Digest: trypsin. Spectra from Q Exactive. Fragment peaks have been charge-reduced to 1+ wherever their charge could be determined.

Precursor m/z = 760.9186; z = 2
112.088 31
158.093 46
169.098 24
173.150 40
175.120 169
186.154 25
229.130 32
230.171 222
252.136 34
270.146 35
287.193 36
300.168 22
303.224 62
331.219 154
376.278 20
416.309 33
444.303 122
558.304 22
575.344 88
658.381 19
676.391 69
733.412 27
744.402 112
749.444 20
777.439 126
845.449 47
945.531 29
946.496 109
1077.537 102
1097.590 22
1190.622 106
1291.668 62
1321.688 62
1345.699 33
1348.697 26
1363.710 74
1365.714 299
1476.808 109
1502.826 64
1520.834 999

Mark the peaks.
175.120 (y1 +R); 744.402 (y8); 845.449 (y9 +T); 946.496 (y10 +T); 1077.537 (y11 +M); 1190.622 (y12 +L); 331.219 (b1 +[TMT6plex]-T); 444.303 (b2 +L); 575.344 (b3 +M); 676.391 (b4 +T); 777.439 (b5 +T); 945.531 (b7 +PA); 158.093 (y1-NH3); 229.130 (y2-NH3); 300.168 (y3-NH3); 558.304 (y6-H2O); 658.381 (b4-H2O); 303.224 (a1); 416.309 (a2); 749.444 (a5); 1520.834 (p); 252.136 (int(TPA-H2O)); 270.146 (int(TPA)); 112.088 (Imm-R-NH3); 230.171 (cleaved tag)

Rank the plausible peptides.
[TMT6plex]-TLMTTPATSAAAR [very strong, 99%]